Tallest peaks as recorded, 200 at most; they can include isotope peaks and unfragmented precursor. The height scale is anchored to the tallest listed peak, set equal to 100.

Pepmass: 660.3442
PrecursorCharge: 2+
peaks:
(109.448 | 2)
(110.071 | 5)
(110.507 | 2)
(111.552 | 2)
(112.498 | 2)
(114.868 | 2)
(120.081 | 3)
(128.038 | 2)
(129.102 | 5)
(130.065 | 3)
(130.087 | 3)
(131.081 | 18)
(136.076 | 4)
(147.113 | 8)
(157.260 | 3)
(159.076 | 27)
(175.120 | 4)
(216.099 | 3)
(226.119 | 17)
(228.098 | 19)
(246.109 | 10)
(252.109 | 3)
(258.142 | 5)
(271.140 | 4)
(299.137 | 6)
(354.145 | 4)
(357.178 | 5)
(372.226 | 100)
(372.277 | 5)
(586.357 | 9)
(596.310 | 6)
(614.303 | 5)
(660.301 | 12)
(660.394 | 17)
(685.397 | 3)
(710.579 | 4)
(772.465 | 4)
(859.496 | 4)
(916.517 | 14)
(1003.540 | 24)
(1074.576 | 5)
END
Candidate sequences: {"SASASGSSVTIPQK": 0.99}
PTMs: none; Calculated monoisotopic mass: 1318.6729 Da; Precursor error: +0.7 ppm; Matched intensity: 73%; Observed mass: 1318.674 Da; Order not shown by the fragments: S1-A2, S8-V9, T10-I11, P12-Q13
Fragment assignments: 372.226: y3, 159.076: b2, 1003.540: y10, 228.098: b3-H2O, 131.081: a2, 226.119: int(PQ), 916.517: y9, 246.109: b3, 586.357: y5, 147.113: y1, 299.137: b4-H2O, 1074.576: y11, 129.102: y1-H2O, 258.142: y2-NH3, 772.465: y7, 859.496: y8, 216.099: int(ASG), 130.087: y1-NH3

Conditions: The analysed material came from Homo sapiens. The sample: strain: HEK293T; material: cells; treatment: insulin; dose: 100 nM; time: 30 min; extract: anti-FLAG immunoprecipitation. The peptides result from digestion with trypsin. What were the spectra measured on? Orbitrap Fusion Lumos. Multiply charged fragments may be listed at their singly charged m/z, since the data were charge-deconvoluted.